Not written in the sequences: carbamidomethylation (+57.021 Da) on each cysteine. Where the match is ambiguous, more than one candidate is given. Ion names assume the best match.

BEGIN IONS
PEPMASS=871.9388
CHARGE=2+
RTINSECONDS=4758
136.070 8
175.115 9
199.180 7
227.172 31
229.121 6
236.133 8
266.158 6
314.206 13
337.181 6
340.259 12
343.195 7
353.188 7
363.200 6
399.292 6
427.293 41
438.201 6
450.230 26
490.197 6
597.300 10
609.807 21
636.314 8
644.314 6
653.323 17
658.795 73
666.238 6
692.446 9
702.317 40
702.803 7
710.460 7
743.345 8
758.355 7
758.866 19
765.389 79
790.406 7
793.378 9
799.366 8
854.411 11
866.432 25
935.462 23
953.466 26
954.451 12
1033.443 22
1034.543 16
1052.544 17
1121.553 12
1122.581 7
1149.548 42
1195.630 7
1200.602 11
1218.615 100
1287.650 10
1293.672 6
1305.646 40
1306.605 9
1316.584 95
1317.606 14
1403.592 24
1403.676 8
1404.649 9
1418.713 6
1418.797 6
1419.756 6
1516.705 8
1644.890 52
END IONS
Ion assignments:
- y_1, 175.115
- a_2, 199.180
- b_2, 227.172
- internal-LIS, 314.206
- b_3, 340.259
- y_3, 363.200
- b_4, 427.293
- y_4, 450.230
- y_5, 597.300
- y_12-H3PO4^2+, 609.807
- y_13-H3PO4^2+, 653.323
- y_12^2+, 658.795
- b_7-H3PO4, 692.446
- y_13^2+, 702.317
- y_14^2+, 758.866
- y_7, 765.389
- b_7, 790.406
- y_8, 866.432
- y_9-H2O, 935.462
- y_9, 953.466
- y_10-H2O, 1034.543
- y_10, 1052.544
- y_11-H3PO4, 1121.553
- y_12-H3PO4, 1218.615
- b_12, 1293.672
- y_13-H3PO4, 1305.646
- y_12, 1316.584
- y_14-H3PO4, 1418.713
- y_14, 1516.705
Proposed peptide: LLISPS(ph)VSTPAFSSTR
ID confidence: 80%
Close rivals: LLISPSVS(ph)TPAFSSTR 20%

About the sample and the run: Sample details: organism: Hordeum vulgare; strain: Golden Promise; material: embryo; extract: phosphopeptide enrichment (HAMMOC, titania). The protein sample was treated with trypsin for digestion. Tandem mass spectra were obtained on TripleTOF 5600.